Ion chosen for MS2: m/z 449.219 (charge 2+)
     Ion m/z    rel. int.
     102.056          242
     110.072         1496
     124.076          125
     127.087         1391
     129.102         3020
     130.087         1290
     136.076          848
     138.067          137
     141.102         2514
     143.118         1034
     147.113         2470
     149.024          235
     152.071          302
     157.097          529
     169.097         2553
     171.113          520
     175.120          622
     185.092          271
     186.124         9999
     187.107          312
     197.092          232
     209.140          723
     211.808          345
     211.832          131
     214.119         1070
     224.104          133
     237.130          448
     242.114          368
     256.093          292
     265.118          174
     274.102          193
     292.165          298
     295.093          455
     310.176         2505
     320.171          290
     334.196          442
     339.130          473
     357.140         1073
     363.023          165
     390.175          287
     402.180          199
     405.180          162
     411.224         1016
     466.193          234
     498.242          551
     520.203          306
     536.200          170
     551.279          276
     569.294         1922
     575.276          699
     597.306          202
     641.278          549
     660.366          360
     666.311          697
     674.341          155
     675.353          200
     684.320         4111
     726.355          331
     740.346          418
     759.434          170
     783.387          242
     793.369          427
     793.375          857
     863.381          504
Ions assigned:
y1 +K: 147.113
y2 +Y: 310.176
y3 +T: 411.224
y5 +GT: 569.294
y6 +D: 684.320
y7 +V: 783.387
b2 +NV: 214.119
y1-H2O: 129.102
y1-NH3: 130.087
y2-H2O: 292.165
y5-H2O: 551.279
y6-H2O: 666.311
b2-NH3: 197.092
a2: 186.124
int. DGT-H2O: 256.093
int. TY: 265.118
int. DGT: 274.102
Y immonium: 136.076
Suggested sequence: NVDGTTYK (99%)
Chemical formula: C38H60N10O15; Calculated mass: 896.4240 Da; Backbone bonds with an ion: 6 of 7; From protein: Uncharacterized protein YkzF (ykzF, O31697); Protein positions: 45-52; Organism: Bacillus subtilis; Observed mass: 896.423 Da

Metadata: Sample species: Bacillus subtilis subsp. subtilis str. 168. Experimental condition: strain: 168. enzyme=trypsin. MS/MS acquired on Q Exactive.